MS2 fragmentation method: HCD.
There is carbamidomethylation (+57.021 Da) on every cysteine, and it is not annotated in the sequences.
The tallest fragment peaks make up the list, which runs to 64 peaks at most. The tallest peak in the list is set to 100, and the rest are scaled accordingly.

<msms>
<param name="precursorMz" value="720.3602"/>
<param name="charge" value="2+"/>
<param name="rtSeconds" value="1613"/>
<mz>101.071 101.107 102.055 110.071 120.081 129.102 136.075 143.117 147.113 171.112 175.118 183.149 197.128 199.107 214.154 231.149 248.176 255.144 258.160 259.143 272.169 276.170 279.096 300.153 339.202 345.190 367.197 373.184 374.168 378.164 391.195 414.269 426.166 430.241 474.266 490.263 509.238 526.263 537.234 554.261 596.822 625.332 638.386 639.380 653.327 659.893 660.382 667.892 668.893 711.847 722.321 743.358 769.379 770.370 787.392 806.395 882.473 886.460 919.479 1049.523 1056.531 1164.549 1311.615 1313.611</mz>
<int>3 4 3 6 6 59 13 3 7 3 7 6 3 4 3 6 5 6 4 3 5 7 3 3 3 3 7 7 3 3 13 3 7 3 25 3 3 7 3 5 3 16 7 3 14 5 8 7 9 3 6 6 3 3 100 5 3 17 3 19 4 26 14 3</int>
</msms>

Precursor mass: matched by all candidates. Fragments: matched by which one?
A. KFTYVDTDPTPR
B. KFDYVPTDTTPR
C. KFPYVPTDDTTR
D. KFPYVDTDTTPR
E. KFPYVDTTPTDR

The answer is B.

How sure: 0.99
What each peak is: 175.118 -> y1 | 272.169 -> y2 | 474.266 -> y4 | 787.392 -> y7 | 886.460 -> y8 | 1049.523 -> y9 | 1164.549 -> y10 | 1311.615 -> y11 | 276.170 -> b2 | 391.195 -> b3 | 554.261 -> b4 | 653.327 -> b5 | 255.144 -> y2-17 | 769.379 -> y7-18 | 770.370 -> y7-17 | 258.160 -> b2-18 | 259.143 -> b2-17 | 373.184 -> b3-18 | 374.168 -> b3-17 | 537.234 -> b4-17 | 101.107 -> a1 | 248.176 -> a2 | 526.263 -> a4 | 625.332 -> a5 | 711.847 -> precursor-17(2+) | 171.112 -> PT-28 internal | 197.128 -> VP internal | 199.107 -> PT internal | 279.096 -> DY internal | 300.153 -> TTP internal | 378.164 -> DYV internal | 426.166 -> FDY internal | 120.081 -> Imm-F | 136.075 -> Imm-Y